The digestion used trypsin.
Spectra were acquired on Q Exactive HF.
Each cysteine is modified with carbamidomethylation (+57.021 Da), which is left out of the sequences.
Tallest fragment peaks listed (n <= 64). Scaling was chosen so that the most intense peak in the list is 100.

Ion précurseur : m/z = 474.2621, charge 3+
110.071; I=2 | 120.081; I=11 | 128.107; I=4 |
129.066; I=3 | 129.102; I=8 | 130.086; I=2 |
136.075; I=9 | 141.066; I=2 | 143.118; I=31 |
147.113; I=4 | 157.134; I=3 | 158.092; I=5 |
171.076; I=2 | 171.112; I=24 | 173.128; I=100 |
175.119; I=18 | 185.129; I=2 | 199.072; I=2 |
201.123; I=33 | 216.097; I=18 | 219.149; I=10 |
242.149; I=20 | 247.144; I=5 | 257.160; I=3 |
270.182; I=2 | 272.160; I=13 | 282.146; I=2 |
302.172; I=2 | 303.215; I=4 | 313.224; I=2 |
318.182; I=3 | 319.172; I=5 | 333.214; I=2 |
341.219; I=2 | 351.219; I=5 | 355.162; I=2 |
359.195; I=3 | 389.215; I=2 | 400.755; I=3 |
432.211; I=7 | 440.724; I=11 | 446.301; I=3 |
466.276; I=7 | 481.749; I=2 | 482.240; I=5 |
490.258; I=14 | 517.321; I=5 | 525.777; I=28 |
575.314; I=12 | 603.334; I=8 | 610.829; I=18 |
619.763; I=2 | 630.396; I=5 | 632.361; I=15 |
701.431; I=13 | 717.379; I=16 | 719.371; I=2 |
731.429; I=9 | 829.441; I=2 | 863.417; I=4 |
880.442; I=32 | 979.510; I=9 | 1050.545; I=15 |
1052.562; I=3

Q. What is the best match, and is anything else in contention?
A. SLAVAVYNHYKR
Assignment confidence: 99%

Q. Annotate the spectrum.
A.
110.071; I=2 H immonium | 120.081; I=11 none | 128.107; I=4 none |
129.066; I=3 none | 129.102; I=8 none | 130.086; I=2 none |
136.075; I=9 Y immonium | 141.066; I=2 none | 143.118; I=31 internal-AV-28 |
147.113; I=4 none | 157.134; I=3 internal-LA-28 | 158.092; I=5 y1-17 |
171.076; I=2 none | 171.112; I=24 internal-AV | 173.128; I=100 a2 |
175.119; I=18 y1 | 185.129; I=2 internal-LA | 199.072; I=2 none |
201.123; I=33 b2 | 216.097; I=18 none | 219.149; I=10 none |
242.149; I=20 internal-AVA | 247.144; I=5 none | 257.160; I=3 none |
270.182; I=2 internal-VAV | 272.160; I=13 b3 | 282.146; I=2 none |
302.172; I=2 y4^2+ | 303.215; I=4 y2 | 313.224; I=2 none |
318.182; I=3 none | 319.172; I=5 none | 333.214; I=2 none |
341.219; I=2 internal-AVAV | 351.219; I=5 none | 355.162; I=2 none |
359.195; I=3 y5^2+ | 389.215; I=2 none | 400.755; I=3 none |
432.211; I=7 y6-17^2+ | 440.724; I=11 y6^2+ | 446.301; I=3 none |
466.276; I=7 y3 | 481.749; I=2 y7-17^2+ | 482.240; I=5 none |
490.258; I=14 y7^2+ | 517.321; I=5 none | 525.777; I=28 y8^2+ |
575.314; I=12 y9^2+ | 603.334; I=8 y4 | 610.829; I=18 y10^2+ |
619.763; I=2 none | 630.396; I=5 none | 632.361; I=15 none |
701.431; I=13 none | 717.379; I=16 y5 | 719.371; I=2 none |
731.429; I=9 none | 829.441; I=2 none | 863.417; I=4 y6-17 |
880.442; I=32 y6 | 979.510; I=9 y7 | 1050.545; I=15 y8 |
1052.562; I=3 none

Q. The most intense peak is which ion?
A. m/z: 173.128 | Ion: a2 | Description: the first 2 residues (SL), charge 1+, minus CO

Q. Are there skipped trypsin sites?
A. 1, on the C-terminal side of K11.

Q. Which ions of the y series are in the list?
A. y1, y2, y3, y4, y5, y6, y7, y8, y9 and y10.